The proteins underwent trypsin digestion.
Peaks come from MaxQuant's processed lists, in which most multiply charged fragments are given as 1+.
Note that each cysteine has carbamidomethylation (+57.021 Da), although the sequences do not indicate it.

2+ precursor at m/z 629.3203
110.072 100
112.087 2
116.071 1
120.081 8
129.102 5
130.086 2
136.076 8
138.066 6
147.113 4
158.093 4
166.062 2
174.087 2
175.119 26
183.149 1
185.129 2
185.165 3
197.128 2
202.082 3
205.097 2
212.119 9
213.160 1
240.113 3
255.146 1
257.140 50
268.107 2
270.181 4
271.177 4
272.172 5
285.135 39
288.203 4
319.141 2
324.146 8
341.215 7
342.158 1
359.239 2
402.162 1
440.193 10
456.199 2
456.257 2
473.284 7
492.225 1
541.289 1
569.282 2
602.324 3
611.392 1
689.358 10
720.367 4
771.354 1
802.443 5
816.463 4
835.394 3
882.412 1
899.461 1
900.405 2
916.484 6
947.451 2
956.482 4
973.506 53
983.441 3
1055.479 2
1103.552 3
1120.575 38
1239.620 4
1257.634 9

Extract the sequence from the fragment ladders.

Charge 2+ and m/z 629.3203 put the neutral mass of the precursor at 1256.626 Da.

The y series goes from the C-terminus, and its starting value is water plus a proton (19.018):
y1 175.119: +156.101 = R
y2 288.203: +113.084 = L/I
y3 359.239: +71.036 = A
y4 473.284: +114.045 = N
y5 602.324: +129.040 = E
y6 689.358: +87.034 = S
y7 802.443: +113.085 = L/I
y8 916.484: +114.041 = N
y9 973.506: +57.022 = G
y10 1120.575: +147.069 = F
Intact peptide (MH+) less the final y ion: 137.06 = H

Starting from a proton (1.007), the b series reads from the N-terminus:
b2 285.135: +284.128 = a gap that may be F + H (this step gives no order)
b3 342.158: +57.023 = G
b4 456.199: +114.041 = N
b5 569.282: +113.083 = L/I

The peptide in the match is HFGNLSENALR, at 1256.626 Da by calculation. The ladders do not distinguish L from I.

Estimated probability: 99%
Identified fragments: y(1) at 175.119, y(2) at 288.203, y(3) at 359.239, y(4) at 473.284, y(5) at 602.324, y(6) at 689.358, y(7) at 802.443, y(8) at 916.484, y(9) at 973.506, y(10) at 1120.575, b(2) at 285.135, b(3) at 342.158, b(4) at 456.199, b(5) at 569.282, y(1)-NH3 at 158.093, y(2)-NH3 at 271.177, y(4)-NH3 at 456.257, y(8)-NH3 at 899.461, y(9)-NH3 at 956.482, y(10)-NH3 at 1103.552, b(3)-H2O at 324.146, a(2) at 257.140, a(5) at 541.289, precursor at 1257.634, int(AL) at 185.129, int(FG) at 205.097, int(FGN) at 319.141, int(SENA) at 402.162, Imm-H at 110.072, Imm-R-NH3 at 112.087, Imm-F at 120.081